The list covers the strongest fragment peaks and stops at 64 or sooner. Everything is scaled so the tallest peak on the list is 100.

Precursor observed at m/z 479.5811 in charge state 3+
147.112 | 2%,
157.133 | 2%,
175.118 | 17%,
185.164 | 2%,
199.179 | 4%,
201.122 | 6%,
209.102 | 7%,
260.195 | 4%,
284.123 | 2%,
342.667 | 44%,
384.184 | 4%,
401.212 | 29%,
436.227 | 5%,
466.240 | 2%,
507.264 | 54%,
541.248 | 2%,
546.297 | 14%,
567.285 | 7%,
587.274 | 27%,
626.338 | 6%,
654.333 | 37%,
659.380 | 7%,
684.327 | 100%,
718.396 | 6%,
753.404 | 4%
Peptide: HAINAFVPGEPER
Chance of being right: 0.99
Modified residues: none
Theoretical neutral mass: 1435.7208 Da
Precursor mass error: +0.5 ppm
Matched intensity: 87%
Measured neutral mass: 1435.721 Da
Ions assigned: 175.118 -> y1, 209.102 -> b2, 284.123 -> int(PGE), 342.667 -> y6^2+, 384.184 -> y3-17, 401.212 -> y3, 436.227 -> b4, 507.264 -> b5, 567.285 -> b11^2+, 587.274 -> y5, 626.338 -> a6, 654.333 -> b6, 684.327 -> y6, 753.404 -> b7

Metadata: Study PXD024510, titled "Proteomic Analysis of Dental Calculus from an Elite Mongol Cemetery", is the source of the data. Experimental condition: organism: Homo sapiens; material: dental calculus (archaeological); extract: SP3 protein extraction, trypsin digest. Protein digestion was performed with trypsin. What were the spectra measured on? Q Exactive.